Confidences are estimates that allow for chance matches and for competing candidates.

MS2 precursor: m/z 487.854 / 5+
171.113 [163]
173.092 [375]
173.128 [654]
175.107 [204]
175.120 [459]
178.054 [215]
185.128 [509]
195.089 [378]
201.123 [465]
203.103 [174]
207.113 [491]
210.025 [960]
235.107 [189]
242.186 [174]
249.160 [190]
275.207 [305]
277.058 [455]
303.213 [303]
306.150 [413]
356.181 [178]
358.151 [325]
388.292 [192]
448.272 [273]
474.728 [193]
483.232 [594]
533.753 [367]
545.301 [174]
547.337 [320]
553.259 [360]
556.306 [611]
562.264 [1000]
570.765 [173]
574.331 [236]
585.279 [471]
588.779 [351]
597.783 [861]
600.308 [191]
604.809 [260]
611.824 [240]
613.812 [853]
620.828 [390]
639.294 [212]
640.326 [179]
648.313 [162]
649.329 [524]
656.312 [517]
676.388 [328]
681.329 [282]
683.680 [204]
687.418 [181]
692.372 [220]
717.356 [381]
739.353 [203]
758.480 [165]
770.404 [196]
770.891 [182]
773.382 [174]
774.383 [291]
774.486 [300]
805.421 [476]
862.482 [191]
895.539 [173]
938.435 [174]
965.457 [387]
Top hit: LATTDEHKEAVESEHQEILKK
Estimated probability: 0.99
Next best: none close
Explained intensity: 17% | Bonds covered: 10 of 20 | Neutral mass: 2434.234 Da | Residues the ladder does not order: L1-A2, D5-K8, E9-V11, S13-E14, Q16-I18
Peak identities:
b2 185.13
y2 275.21
y3 388.29
y7^2 448.27
y9^2 556.31
y10-H2O^2 611.82
y10^2 620.83
y17^3 683.68
y18^3 717.36
y6 758.48
y13^2 770.40
y7 895.54
Looks chimeric with: GHYLNATAGTC(+57.02)EEMIKR (4+, m/z 488.48): y1 175.12, b2 195.09, y2 303.21, b3 358.15, y4 547.34, b5 585.28, b6 656.31, y6 805.42, y7 965.46

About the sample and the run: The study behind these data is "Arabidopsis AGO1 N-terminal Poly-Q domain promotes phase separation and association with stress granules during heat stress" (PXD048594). The sample was taken from Arabidopsis thaliana. Experimental condition: material: seedlings, GFP immunoprecipitate. The proteins had been digested by trypsin. Mass spectrometer: Q Exactive Plus.